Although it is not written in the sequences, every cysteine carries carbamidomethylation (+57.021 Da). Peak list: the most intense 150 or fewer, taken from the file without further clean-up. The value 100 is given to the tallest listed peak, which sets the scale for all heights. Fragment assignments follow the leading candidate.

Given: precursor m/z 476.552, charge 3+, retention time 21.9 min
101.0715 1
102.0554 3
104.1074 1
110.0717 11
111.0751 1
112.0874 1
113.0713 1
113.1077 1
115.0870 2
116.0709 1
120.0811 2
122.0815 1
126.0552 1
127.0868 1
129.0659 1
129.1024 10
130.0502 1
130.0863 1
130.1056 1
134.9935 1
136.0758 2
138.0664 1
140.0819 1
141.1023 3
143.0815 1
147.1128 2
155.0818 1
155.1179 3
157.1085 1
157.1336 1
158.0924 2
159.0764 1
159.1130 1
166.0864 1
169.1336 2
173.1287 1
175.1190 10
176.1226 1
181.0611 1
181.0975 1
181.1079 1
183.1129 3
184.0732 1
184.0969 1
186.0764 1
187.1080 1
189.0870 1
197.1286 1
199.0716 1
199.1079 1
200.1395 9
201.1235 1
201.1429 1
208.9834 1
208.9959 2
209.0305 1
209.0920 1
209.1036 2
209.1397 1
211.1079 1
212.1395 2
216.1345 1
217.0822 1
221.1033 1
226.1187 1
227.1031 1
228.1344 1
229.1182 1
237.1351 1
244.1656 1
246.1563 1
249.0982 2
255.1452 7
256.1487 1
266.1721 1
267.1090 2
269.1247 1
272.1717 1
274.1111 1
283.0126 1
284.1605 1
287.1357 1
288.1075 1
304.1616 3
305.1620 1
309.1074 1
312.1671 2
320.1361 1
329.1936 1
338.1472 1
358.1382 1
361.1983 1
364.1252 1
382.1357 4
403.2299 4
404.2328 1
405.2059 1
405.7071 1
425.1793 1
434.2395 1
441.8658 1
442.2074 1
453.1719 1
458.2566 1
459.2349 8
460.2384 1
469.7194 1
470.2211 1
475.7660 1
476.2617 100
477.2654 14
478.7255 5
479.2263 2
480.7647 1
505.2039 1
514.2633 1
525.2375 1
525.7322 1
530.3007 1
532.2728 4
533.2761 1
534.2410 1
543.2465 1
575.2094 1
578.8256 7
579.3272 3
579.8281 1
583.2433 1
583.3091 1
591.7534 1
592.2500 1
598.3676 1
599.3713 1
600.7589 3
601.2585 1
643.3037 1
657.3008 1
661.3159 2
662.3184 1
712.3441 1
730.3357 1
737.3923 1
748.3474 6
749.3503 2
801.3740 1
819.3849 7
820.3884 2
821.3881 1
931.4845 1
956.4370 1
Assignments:
* 175.1190 = y1
* 304.1616 = y2
* 403.2299 = y3
* 532.2728 = y4
* 661.3159 = y5
* 748.3474 = y6
* 819.3849 = y7
* 956.4370 = y8
* 478.7255 = y8++
* 543.2465 = y9++
* 600.7589 = y10++
* 657.3008 = y11++
* 228.1344 = b2
* 157.1085 = y1-H2O
* 158.0924 = y1-NH3
* 287.1357 = y2-NH3
* 514.2633 = y4-H2O
* 643.3037 = y5-H2O
* 730.3357 = y6-H2O
* 801.3740 = y7-H2O
* 469.7194 = y8-H2O++
* 534.2410 = y9-H2O++
* 591.7534 = y10-H2O++
* 211.1079 = b2-NH3
* 200.1395 = a2
* 159.0764 = internal AS
* 181.1079 = internal HA-CO
* 189.0870 = internal SE-CO
* 199.0716 = internal SE-H2O
* 201.1235 = internal ID-CO
* 209.1036 = internal HA
* 217.0822 = internal SE
* 229.1182 = internal ID
* 249.0982 = internal EH-H2O
* 267.1090 = internal EH
* 320.1361 = internal EHA-H2O
* 338.1472 = internal EHA
* 364.1252 = internal DEH-H2O
* 382.1357 = internal DEH
* 425.1793 = internal EHAS
* 453.1719 = internal DEHA
* 102.0554 = immonium E
* 110.0717 = immonium H
* 112.0874 = immonium R-NH3
* 111.0751 = immonium H M+1
* 176.1226 = y1 M+1
* 201.1429 = a2 M+1
* 305.1620 = y2 M+1
* 404.2328 = y3 M+1
* 470.2211 = y8-H2O++ M+1
* 479.2263 = y8++ M+1
* 533.2761 = y4 M+1
* 592.2500 = y10-H2O++ M+1
* 601.2585 = y10++ M+1
* 662.3184 = y5 M+1
* 749.3503 = y6 M+1
* 820.3884 = y7 M+1
* 821.3881 = y7 M+2
Top hit: NIDEHASEEVER 99%
PTMs: none; Theoretical neutral mass: 1426.6325 Da; Bond coverage: 11 of 11; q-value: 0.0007; Measured neutral mass: 1426.634 Da; Order taken from the database: none

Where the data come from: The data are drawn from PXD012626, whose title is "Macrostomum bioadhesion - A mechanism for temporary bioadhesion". The sample analysed here came from Macrostomum lignano. The peptides result from digestion with trypsin. Instrument: Q Exactive; fragmentation: HCD.